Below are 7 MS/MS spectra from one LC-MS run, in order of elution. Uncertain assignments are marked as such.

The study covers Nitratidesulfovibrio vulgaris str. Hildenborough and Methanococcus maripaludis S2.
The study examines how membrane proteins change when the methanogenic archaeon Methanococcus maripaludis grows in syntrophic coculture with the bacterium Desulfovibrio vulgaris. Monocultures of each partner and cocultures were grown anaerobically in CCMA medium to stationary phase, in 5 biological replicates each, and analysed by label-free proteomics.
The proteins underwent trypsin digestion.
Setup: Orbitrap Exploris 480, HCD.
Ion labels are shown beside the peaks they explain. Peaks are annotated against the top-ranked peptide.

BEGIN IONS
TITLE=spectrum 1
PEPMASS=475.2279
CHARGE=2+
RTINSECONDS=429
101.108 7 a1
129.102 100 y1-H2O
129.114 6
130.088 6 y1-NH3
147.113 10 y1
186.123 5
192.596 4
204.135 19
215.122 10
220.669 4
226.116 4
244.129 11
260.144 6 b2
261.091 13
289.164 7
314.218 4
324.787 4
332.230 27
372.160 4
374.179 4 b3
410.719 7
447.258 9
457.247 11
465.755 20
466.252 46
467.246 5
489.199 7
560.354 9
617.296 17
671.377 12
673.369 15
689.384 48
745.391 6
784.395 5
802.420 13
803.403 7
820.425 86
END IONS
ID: KMNEGNEK - 30%

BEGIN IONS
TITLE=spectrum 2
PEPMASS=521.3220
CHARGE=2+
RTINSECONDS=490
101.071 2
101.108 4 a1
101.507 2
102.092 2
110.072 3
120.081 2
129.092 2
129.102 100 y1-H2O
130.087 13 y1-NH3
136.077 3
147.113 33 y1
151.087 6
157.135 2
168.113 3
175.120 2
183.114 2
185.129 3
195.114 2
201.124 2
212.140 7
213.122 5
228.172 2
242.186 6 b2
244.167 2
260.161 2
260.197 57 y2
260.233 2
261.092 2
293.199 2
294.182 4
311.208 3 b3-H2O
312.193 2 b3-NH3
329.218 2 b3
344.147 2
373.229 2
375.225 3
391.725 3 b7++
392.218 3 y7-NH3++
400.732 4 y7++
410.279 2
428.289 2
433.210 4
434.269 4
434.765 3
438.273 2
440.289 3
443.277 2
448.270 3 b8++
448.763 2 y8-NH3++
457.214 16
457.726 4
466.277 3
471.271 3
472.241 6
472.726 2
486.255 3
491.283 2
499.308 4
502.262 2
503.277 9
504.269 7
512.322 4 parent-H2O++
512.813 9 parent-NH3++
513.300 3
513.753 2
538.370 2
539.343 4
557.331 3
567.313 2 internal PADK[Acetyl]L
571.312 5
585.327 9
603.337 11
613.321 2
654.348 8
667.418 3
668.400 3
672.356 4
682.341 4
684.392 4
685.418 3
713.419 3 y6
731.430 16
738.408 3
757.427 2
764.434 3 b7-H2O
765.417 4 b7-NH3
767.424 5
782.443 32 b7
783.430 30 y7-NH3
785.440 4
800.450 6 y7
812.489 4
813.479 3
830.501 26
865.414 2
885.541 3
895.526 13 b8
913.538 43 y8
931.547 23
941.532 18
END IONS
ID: KLSPADK[Acetyl]LK - 40% or KLSPAK[Acetyl]DLK - 15%
These differ by one swap of neighbours.

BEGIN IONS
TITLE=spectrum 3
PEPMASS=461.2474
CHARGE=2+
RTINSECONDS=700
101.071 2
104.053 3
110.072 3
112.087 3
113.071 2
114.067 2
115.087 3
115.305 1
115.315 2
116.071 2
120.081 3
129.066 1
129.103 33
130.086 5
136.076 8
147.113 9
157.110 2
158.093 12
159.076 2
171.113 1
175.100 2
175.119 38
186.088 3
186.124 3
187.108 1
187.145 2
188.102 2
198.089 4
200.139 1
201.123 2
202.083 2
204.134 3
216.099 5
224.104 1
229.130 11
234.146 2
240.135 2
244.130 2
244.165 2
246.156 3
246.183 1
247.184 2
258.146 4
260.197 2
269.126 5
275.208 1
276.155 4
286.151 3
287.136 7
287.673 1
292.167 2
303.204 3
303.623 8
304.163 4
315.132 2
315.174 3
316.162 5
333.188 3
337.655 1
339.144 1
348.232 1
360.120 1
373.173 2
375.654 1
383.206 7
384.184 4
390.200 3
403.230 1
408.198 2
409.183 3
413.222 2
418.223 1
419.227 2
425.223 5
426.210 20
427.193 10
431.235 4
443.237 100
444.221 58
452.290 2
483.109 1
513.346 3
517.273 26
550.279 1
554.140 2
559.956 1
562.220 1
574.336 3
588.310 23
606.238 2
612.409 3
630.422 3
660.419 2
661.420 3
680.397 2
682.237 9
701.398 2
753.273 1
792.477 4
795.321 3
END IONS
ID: no reliable match

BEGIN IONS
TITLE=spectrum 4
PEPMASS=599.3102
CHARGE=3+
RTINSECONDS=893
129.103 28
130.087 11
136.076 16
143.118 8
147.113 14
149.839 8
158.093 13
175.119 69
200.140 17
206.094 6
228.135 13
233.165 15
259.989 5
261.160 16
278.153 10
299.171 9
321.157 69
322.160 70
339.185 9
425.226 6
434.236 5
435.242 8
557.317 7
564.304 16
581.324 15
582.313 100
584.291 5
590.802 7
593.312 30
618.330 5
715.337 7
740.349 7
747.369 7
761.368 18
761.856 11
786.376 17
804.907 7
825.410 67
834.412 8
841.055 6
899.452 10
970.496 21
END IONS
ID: unknown

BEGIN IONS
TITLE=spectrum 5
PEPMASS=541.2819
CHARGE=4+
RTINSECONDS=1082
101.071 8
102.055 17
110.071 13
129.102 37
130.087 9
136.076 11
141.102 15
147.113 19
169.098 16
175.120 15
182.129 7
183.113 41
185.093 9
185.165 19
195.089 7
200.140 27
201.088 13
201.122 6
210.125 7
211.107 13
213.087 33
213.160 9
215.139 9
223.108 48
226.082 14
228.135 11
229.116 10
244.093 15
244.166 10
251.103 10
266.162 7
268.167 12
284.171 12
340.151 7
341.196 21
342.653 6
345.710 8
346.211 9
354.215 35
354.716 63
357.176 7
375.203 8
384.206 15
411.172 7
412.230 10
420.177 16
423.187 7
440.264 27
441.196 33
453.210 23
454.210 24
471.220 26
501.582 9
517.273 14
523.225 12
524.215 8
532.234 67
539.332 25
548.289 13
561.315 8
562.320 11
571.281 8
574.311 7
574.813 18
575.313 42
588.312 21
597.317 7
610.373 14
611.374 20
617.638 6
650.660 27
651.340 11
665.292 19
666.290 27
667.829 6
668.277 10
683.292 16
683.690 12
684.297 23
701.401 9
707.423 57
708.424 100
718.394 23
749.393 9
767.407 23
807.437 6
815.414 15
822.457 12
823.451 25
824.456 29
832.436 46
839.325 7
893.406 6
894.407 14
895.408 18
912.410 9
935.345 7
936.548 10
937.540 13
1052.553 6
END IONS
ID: unassigned
A peptide near this m/z would explain some peaks: QVENPDLDPAVVGHK [z=3] - 147.113 is y1; 228.135 is b2; 284.171 is y2; 341.196 is y3; 357.176 is b3; 440.264 is y4; 471.220 is b4; 539.332 is y5; 707.423 is y7

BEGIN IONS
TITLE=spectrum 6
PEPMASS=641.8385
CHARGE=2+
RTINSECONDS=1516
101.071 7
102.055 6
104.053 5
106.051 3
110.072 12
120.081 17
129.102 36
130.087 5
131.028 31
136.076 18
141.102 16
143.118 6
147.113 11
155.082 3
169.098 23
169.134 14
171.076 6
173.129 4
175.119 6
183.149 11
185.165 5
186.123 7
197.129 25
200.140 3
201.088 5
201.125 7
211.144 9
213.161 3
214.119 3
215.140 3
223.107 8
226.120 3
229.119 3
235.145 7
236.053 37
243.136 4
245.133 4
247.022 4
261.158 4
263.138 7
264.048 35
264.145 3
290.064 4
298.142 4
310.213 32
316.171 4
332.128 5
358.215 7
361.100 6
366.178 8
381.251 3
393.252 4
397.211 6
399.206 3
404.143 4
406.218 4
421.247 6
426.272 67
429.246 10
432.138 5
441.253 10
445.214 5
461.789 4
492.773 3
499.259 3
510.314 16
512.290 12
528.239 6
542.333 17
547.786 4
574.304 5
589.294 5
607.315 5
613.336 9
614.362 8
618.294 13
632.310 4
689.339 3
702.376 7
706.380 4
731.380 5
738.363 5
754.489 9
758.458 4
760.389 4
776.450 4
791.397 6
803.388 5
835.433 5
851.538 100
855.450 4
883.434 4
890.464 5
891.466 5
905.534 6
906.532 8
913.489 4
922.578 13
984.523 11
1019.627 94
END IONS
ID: none found

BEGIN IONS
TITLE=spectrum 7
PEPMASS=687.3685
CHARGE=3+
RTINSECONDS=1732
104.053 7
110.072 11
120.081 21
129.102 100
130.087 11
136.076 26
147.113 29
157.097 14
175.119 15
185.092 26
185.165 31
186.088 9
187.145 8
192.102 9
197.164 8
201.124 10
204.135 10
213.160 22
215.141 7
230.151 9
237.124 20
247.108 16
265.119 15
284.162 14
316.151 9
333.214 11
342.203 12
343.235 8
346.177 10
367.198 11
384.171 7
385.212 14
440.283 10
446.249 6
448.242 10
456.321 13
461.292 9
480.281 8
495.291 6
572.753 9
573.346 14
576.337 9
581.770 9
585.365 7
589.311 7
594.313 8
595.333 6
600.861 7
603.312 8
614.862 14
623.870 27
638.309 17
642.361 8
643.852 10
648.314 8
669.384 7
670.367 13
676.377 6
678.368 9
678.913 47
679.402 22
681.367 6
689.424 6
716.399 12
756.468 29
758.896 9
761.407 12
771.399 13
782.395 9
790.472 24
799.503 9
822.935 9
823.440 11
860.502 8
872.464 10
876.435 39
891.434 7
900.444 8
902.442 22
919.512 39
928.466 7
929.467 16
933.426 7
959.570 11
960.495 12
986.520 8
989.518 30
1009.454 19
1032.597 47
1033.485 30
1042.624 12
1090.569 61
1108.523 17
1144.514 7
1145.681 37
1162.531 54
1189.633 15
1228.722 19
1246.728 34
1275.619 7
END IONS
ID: no reliable match
A peptide near this m/z would explain some peaks: KTILETLKDSVK [z=2] - 147.113 is y1; 230.151 is b2; 333.214 is y3; 343.235 is b3; 448.242 is y4; 456.321 is b4; 576.337 is y5; 585.365 is b5; 790.472 is y7; 919.512 is y8; 1032.597 is y9; 1145.681 is y10; 1228.722 is b11; 1246.728 is y11